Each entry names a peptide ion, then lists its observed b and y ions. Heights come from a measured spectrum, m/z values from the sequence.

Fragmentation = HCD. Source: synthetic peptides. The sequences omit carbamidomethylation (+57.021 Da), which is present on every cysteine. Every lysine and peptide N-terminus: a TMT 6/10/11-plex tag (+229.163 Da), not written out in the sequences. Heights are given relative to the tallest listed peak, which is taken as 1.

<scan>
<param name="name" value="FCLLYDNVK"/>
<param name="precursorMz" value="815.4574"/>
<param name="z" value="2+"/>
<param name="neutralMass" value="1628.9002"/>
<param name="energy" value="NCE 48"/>
<data>
  <ion moz="376.2757" RelativeIntensity="0.460" ann="y_1"/>
  <ion moz="377.2386" RelativeIntensity="0.770" ann="b_1"/>
  <ion moz="475.3441" RelativeIntensity="0.110" ann="y_2"/>
  <ion moz="537.2693" RelativeIntensity="1.000" ann="b_2"/>
  <ion moz="589.3871" RelativeIntensity="0.130" ann="y_3"/>
  <ion moz="650.3533" RelativeIntensity="0.340" ann="b_3"/>
  <ion moz="704.4140" RelativeIntensity="0.040" ann="y_4"/>
  <ion moz="763.4374" RelativeIntensity="0.140" ann="b_4"/>
  <ion moz="867.4774" RelativeIntensity="0.020" ann="y_5"/>
  <ion moz="926.5007" RelativeIntensity="0.020" ann="b_5"/>
  <ion moz="980.5614" RelativeIntensity="0.010" ann="y_6"/>
  <ion moz="1041.5277" RelativeIntensity="0.060" ann="b_6"/>
  <ion moz="1155.5706" RelativeIntensity="0.010" ann="b_7"/>
</data>
</scan>

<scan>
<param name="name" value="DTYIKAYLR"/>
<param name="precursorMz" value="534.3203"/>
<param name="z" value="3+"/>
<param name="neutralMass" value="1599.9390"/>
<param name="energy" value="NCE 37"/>
<data>
  <ion moz="175.1190" RelativeIntensity="0.950" ann="y_1"/>
  <ion moz="288.2030" RelativeIntensity="0.070" ann="y_2"/>
  <ion moz="345.1971" RelativeIntensity="0.260" ann="b_1"/>
  <ion moz="440.2843" RelativeIntensity="0.060" ann="y_5++"/>
  <ion moz="446.2448" RelativeIntensity="0.160" ann="b_2"/>
  <ion moz="451.2664" RelativeIntensity="0.060" ann="y_3"/>
  <ion moz="496.8264" RelativeIntensity="0.060" ann="y_6++"/>
  <ion moz="522.3035" RelativeIntensity="0.130" ann="y_4"/>
  <ion moz="540.3287" RelativeIntensity="0.970" ann="b_5++"/>
  <ion moz="575.8472" RelativeIntensity="1.000" ann="b_6++"/>
  <ion moz="578.3580" RelativeIntensity="0.110" ann="y_7++"/>
  <ion moz="609.3082" RelativeIntensity="0.370" ann="b_3"/>
  <ion moz="628.8818" RelativeIntensity="0.650" ann="y_8++"/>
  <ion moz="657.3789" RelativeIntensity="0.800" ann="b_7++"/>
  <ion moz="713.9210" RelativeIntensity="0.560" ann="b_8++"/>
  <ion moz="879.5613" RelativeIntensity="0.040" ann="y_5"/>
  <ion moz="992.6454" RelativeIntensity="0.040" ann="y_6"/>
</data>
</scan>

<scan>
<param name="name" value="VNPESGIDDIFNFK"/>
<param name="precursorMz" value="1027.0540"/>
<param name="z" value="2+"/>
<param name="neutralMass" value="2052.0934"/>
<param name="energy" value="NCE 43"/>
<data>
  <ion moz="329.2386" RelativeIntensity="0.950" ann="b_1"/>
  <ion moz="376.2757" RelativeIntensity="0.550" ann="y_1"/>
  <ion moz="443.2816" RelativeIntensity="1.000" ann="b_2"/>
  <ion moz="523.3442" RelativeIntensity="0.410" ann="y_2"/>
  <ion moz="540.3343" RelativeIntensity="0.080" ann="b_3"/>
  <ion moz="637.3871" RelativeIntensity="0.300" ann="y_3"/>
  <ion moz="669.3769" RelativeIntensity="0.240" ann="b_4"/>
  <ion moz="756.4089" RelativeIntensity="0.110" ann="b_5"/>
  <ion moz="784.4555" RelativeIntensity="0.260" ann="y_4"/>
  <ion moz="813.4304" RelativeIntensity="0.170" ann="b_6"/>
  <ion moz="897.5396" RelativeIntensity="0.150" ann="y_5"/>
  <ion moz="926.5145" RelativeIntensity="0.050" ann="b_7"/>
  <ion moz="1012.5665" RelativeIntensity="0.070" ann="y_6"/>
  <ion moz="1041.5414" RelativeIntensity="0.090" ann="b_8"/>
  <ion moz="1127.5934" RelativeIntensity="0.050" ann="y_7"/>
  <ion moz="1156.5684" RelativeIntensity="0.280" ann="b_9"/>
  <ion moz="1240.6775" RelativeIntensity="0.010" ann="y_8"/>
  <ion moz="1269.6525" RelativeIntensity="0.030" ann="b_10"/>
  <ion moz="1297.6990" RelativeIntensity="0.020" ann="y_9"/>
  <ion moz="1384.7310" RelativeIntensity="0.030" ann="y_10"/>
  <ion moz="1416.7208" RelativeIntensity="0.020" ann="b_11"/>
  <ion moz="1610.8263" RelativeIntensity="0.020" ann="y_12"/>
</data>
</scan>

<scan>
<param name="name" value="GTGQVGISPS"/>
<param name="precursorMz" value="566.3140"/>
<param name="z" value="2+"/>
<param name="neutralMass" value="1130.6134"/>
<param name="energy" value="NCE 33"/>
<data>
  <ion moz="203.1026" RelativeIntensity="1.000" ann="y_2"/>
  <ion moz="290.1347" RelativeIntensity="0.310" ann="y_3"/>
  <ion moz="388.2393" RelativeIntensity="0.030" ann="b_2"/>
  <ion moz="445.2608" RelativeIntensity="0.030" ann="b_3"/>
  <ion moz="573.3194" RelativeIntensity="0.290" ann="b_4"/>
  <ion moz="672.3878" RelativeIntensity="0.200" ann="b_5"/>
  <ion moz="729.4092" RelativeIntensity="0.590" ann="b_6"/>
  <ion moz="842.4933" RelativeIntensity="0.370" ann="b_7"/>
  <ion moz="929.5254" RelativeIntensity="0.420" ann="b_8"/>
</data>
</scan>

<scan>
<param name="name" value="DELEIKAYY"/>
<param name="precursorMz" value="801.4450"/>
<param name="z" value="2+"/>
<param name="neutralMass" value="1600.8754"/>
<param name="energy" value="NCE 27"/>
<data>
  <ion moz="345.1971" RelativeIntensity="0.400" ann="b_1"/>
  <ion moz="474.2397" RelativeIntensity="0.320" ann="b_2"/>
  <ion moz="587.3238" RelativeIntensity="0.150" ann="b_3"/>
  <ion moz="593.8578" RelativeIntensity="0.430" ann="b_6++"/>
  <ion moz="629.3764" RelativeIntensity="0.660" ann="b_7++"/>
  <ion moz="710.9080" RelativeIntensity="1.000" ann="b_8++"/>
  <ion moz="716.3664" RelativeIntensity="0.410" ann="b_4"/>
  <ion moz="773.4395" RelativeIntensity="0.250" ann="y_4"/>
  <ion moz="829.4504" RelativeIntensity="0.240" ann="b_5"/>
  <ion moz="886.5236" RelativeIntensity="0.290" ann="y_5"/>
  <ion moz="1015.5662" RelativeIntensity="0.150" ann="y_6"/>
  <ion moz="1128.6503" RelativeIntensity="0.170" ann="y_7"/>
  <ion moz="1257.6929" RelativeIntensity="0.280" ann="y_8"/>
</data>
</scan>

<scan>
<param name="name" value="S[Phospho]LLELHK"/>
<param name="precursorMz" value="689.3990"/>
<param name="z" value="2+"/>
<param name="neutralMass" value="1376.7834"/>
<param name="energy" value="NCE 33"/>
<data>
  <ion moz="376.2757" RelativeIntensity="0.960" ann="y_1"/>
  <ion moz="378.2343" RelativeIntensity="0.020" ann="y_4++"/>
  <ion moz="397.1686" RelativeIntensity="0.440" ann="b_1"/>
  <ion moz="434.7763" RelativeIntensity="0.030" ann="y_5++"/>
  <ion moz="491.3184" RelativeIntensity="0.030" ann="y_6++"/>
  <ion moz="510.2526" RelativeIntensity="0.030" ann="b_2"/>
  <ion moz="513.3347" RelativeIntensity="0.770" ann="y_2"/>
  <ion moz="623.3367" RelativeIntensity="0.210" ann="b_3"/>
  <ion moz="626.4187" RelativeIntensity="1.000" ann="y_3"/>
  <ion moz="752.3793" RelativeIntensity="0.240" ann="b_4"/>
  <ion moz="755.4613" RelativeIntensity="0.320" ann="y_4"/>
  <ion moz="865.4634" RelativeIntensity="0.120" ann="b_5"/>
  <ion moz="868.5453" RelativeIntensity="0.230" ann="y_5"/>
  <ion moz="981.6295" RelativeIntensity="0.210" ann="y_6"/>
  <ion moz="1002.5223" RelativeIntensity="0.040" ann="b_6"/>
</data>
</scan>

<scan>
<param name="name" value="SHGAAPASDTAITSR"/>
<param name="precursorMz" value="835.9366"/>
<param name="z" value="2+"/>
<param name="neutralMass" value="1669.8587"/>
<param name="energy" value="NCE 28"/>
<data>
  <ion moz="175.1190" RelativeIntensity="0.162" ann="y_1"/>
  <ion moz="317.2022" RelativeIntensity="0.487" ann="b_1"/>
  <ion moz="454.2611" RelativeIntensity="0.324" ann="b_2"/>
  <ion moz="511.2826" RelativeIntensity="0.162" ann="b_3"/>
  <ion moz="582.3197" RelativeIntensity="0.487" ann="b_4"/>
  <ion moz="598.2989" RelativeIntensity="0.284" ann="b_11++"/>
  <ion moz="648.3675" RelativeIntensity="1.000" ann="y_6"/>
  <ion moz="653.3568" RelativeIntensity="0.689" ann="b_5"/>
  <ion moz="654.8409" RelativeIntensity="0.122" ann="b_12++"/>
  <ion moz="677.8391" RelativeIntensity="0.324" ann="y_14++"/>
  <ion moz="821.4467" RelativeIntensity="0.149" ann="b_7"/>
  <ion moz="1018.5164" RelativeIntensity="0.811" ann="y_10"/>
  <ion moz="1023.5057" RelativeIntensity="0.595" ann="b_9"/>
  <ion moz="1089.5535" RelativeIntensity="0.365" ann="y_11"/>
  <ion moz="1160.5906" RelativeIntensity="0.149" ann="y_12"/>
  <ion moz="1217.6121" RelativeIntensity="0.446" ann="y_13"/>
  <ion moz="1354.6710" RelativeIntensity="0.230" ann="y_14"/>
</data>
</scan>

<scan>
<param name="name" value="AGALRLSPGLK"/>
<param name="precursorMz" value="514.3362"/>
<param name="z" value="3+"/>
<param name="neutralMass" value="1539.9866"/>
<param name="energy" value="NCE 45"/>
<data>
  <ion moz="301.2073" RelativeIntensity="0.242" ann="b_1"/>
  <ion moz="322.2206" RelativeIntensity="0.273" ann="y_4++"/>
  <ion moz="349.7292" RelativeIntensity="0.424" ann="b_5++"/>
  <ion moz="358.2288" RelativeIntensity="0.273" ann="b_2"/>
  <ion moz="365.7367" RelativeIntensity="0.030" ann="y_5++"/>
  <ion moz="376.2757" RelativeIntensity="0.697" ann="y_1"/>
  <ion moz="406.2712" RelativeIntensity="0.030" ann="b_6++"/>
  <ion moz="429.2659" RelativeIntensity="0.909" ann="b_3"/>
  <ion moz="449.7872" RelativeIntensity="0.091" ann="b_7++"/>
  <ion moz="489.3598" RelativeIntensity="0.242" ann="y_2"/>
  <ion moz="526.8243" RelativeIntensity="0.091" ann="b_9++"/>
  <ion moz="542.3500" RelativeIntensity="0.394" ann="b_4"/>
  <ion moz="546.3813" RelativeIntensity="0.545" ann="y_3"/>
  <ion moz="583.3664" RelativeIntensity="0.061" ann="b_10++"/>
  <ion moz="620.9006" RelativeIntensity="0.151" ann="y_10++"/>
  <ion moz="643.4340" RelativeIntensity="1.000" ann="y_4"/>
  <ion moz="730.4661" RelativeIntensity="0.333" ann="y_5"/>
  <ion moz="843.5501" RelativeIntensity="0.091" ann="y_6"/>
</data>
</scan>